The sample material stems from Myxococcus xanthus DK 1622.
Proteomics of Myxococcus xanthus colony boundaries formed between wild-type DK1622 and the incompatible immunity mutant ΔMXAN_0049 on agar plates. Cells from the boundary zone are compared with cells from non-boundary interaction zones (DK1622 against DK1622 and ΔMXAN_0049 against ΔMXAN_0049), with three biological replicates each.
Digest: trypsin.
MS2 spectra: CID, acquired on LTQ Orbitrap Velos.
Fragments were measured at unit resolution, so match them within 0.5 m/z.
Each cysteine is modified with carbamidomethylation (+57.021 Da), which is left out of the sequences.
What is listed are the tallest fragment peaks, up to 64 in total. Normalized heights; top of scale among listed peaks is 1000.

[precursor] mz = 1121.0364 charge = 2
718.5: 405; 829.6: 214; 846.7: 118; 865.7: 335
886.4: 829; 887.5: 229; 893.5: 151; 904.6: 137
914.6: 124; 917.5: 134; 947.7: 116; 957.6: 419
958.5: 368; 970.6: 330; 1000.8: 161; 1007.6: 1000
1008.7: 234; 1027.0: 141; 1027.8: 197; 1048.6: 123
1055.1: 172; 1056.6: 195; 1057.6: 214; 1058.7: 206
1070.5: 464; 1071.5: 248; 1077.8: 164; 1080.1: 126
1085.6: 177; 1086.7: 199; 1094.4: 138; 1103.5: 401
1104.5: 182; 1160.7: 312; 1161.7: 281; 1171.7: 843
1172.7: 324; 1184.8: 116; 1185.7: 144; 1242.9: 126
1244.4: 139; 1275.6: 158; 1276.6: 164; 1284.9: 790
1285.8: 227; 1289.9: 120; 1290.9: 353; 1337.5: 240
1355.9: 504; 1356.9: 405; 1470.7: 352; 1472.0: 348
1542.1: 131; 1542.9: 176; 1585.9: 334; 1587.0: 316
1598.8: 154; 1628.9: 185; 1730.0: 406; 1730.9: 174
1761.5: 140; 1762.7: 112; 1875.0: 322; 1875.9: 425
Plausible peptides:
  DIPASESAWLDVAGGEYLYGK	0.99
PTMs: none
Monoisotopic mass: 2240.0637 Da
Backbone bonds with an ion: 10 of 20
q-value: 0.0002
Organism: Myxococcus xanthus
Measured neutral mass: 2240.058 Da
Order not shown by the fragments: D1-E6, V12-A13, G15-E16, Y17-L18, Y19-K21
Fragment ions:
* 829.6 = y7
* 886.4 = y8
* 1056.6 = y10
* 1171.7 = y11
* 1284.9 = y12
* 1470.7 = y13
* 1542.1 = y14
* 1628.9 = y15
* 1070.5 = b10
* 1185.7 = b11
* 1355.9 = b13
* 1598.8 = b16
* 1875.0 = b18
* 957.6 = y9 or b9
* 887.5 = y8+i
* 1071.5 = b10+i
* 1172.7 = y11+i
* 1285.8 = y12+i
* 1356.9 = b13+i
* 1875.9 = b18+i